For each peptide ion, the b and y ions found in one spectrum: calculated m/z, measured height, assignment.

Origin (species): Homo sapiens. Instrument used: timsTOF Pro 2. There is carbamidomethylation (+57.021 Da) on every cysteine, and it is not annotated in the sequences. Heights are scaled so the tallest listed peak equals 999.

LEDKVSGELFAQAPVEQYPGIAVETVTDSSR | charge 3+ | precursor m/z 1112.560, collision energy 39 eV
666.344	999 <y13++>
694.856	679 <b13++>
729.378	493 <b7>
765.374	679 <y7>
894.416	148 <y8>
1051.526	432 <b19++>
1109.553	456 <y21++>
1136.578	148 <b21++>
1331.680	542 <y13>
1494.743	148 <y14>

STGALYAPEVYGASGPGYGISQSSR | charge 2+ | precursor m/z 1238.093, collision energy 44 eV
430.230	584 <b5>
564.274	999 <y5>
593.293	882 <b6>
664.330	276 <b7>
1108.538	117 <y11>
1152.557	117 <b11>
1280.616	457 <b13>
1323.629	468 <y14>

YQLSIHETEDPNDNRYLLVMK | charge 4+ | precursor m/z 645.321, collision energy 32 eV
292.129	714 <b2>
377.222	360 <y3>
405.213	265 <b3>
490.306	272 <y4>
492.245	469 <b4>
518.802	564 <y8++>
605.329	320 <b5>
681.864	999 <y11++>
854.422	320 <y14++>
871.431	150 <b7>
918.943	843 <y15++>
987.473	380 <y16++>
988.443	469 <b16++>
1044.985	564 <b17++>
1151.624	190 <y9>
1216.548	143 <b10>
1362.720	245 <y11>

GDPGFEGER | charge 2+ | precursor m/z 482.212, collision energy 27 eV
304.162	157 <y2>
361.183	230 <y3>
474.198	218 <b5>
490.226	281 <y4>
603.241	203 <b6>
637.294	327 <y5>
694.315	999 <y6>
791.368	418 <y7>
906.395	166 <y8>

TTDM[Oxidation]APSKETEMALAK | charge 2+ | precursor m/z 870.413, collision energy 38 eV
465.165	333 <b4>
533.312	562 <y5>
536.202	896 <b5>
633.255	253 <b6>
662.354	459 <y6>
763.402	321 <y7>
848.382	528 <b8>
977.424	655 <b9>
1107.571	241 <y10>
1204.624	999 <y11>
1207.515	539 <b11>
1409.592	299 <b13>

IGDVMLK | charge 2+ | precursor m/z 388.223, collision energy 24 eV
286.140	232 <b3>
391.237	535 <y3>
490.306	473 <y4>
516.249	473 <b5>
605.333	89 <y5>
662.354	999 <y6>

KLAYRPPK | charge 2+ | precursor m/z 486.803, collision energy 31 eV
244.166	270 <y2>
313.223	199 <b3>
341.218	242 <y3>
497.319	288 <y4>
632.388	220 <b5>
660.383	341 <y5>
731.420	999 <y6>
844.504	526 <y7>

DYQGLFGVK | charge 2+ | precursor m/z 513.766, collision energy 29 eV
246.181	322 <y2>
279.098	348 <b2>
303.203	185 <y3>
407.156	300 <b3>
450.271	215 <y4>
464.178	78 <b4>
563.355	166 <y5>
620.377	629 <y6>
724.330	259 <b6>
748.435	999 <y7>
911.499	85 <y8>

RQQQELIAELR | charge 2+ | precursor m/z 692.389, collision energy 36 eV
413.226	449 <b3>
541.284	999 <b4>
601.367	312 <y5>
714.451	586 <y6>
783.411	220 <b6>
843.493	605 <y7>
971.552	806 <y8>
1209.659	293 <b10>
1227.669	706 <y10>

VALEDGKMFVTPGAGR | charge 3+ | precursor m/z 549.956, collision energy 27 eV
229.130	156 <y5++>
360.199	174 <y4>
413.239	144 <b4>
457.252	999 <y5>
496.250	195 <b9++>
528.266	215 <b5>
532.289	200 <y10++>
545.784	177 <b10++>
558.299	660 <y6>
560.800	271 <y11++>
596.308	439 <b11++>
618.314	124 <y12++>
657.368	118 <y7>
682.835	380 <y13++>
713.383	82 <b7>
739.377	681 <y14++>
774.896	310 <y15++>
804.436	177 <y8>
844.423	215 <b8>
935.477	162 <y9>
991.492	77 <b9>
1090.560	192 <b10>
1191.608	71 <b11>

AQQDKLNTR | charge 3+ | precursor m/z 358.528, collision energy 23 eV
276.167	562 <y2>
316.198	999 <y5++>
373.711	549 <y6++>
390.210	624 <y3>
437.741	293 <y7++>
450.233	187 <b8++>
501.770	556 <y8++>
503.294	599 <y4>
631.389	293 <y5>
746.416	524 <y6>
874.474	175 <y7>

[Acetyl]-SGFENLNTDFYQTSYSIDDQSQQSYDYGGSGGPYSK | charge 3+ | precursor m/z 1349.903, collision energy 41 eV
463.182	337 <b4>
494.261	554 <y4>
551.282	640 <y5>
690.309	456 <b6>
695.336	619 <y7>
797.344	554 <y15++>
809.379	630 <y9>
905.400	380 <b8>
972.442	369 <y10>
1019.917	999 <y19++>
1076.459	282 <y20++>
1087.469	348 <y11>
1119.975	803 <y21++>
1250.532	423 <y12>
1337.564	119 <y13>

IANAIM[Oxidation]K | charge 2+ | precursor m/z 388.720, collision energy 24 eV
294.148	539 <y2>
299.171	194 <b3>
370.208	112 <b4>
407.232	234 <y3>
478.269	239 <y4>
483.293	27 <b5>
592.312	999 <y5>
663.349	684 <y6>

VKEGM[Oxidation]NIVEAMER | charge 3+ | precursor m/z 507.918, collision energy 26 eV
304.162	123 <y2>
338.160	246 <b6++>
394.702	159 <b7++>
435.202	215 <y3>
444.236	246 <b8++>
506.239	428 <y4>
508.758	125 <b9++>
561.270	207 <b5>
635.282	999 <y5>
675.313	346 <b6>
711.839	125 <y12++>
734.350	338 <y6>
788.397	190 <b7>
847.434	90 <y7>
887.466	146 <b8>
1016.508	90 <b9>
1218.586	182 <b11>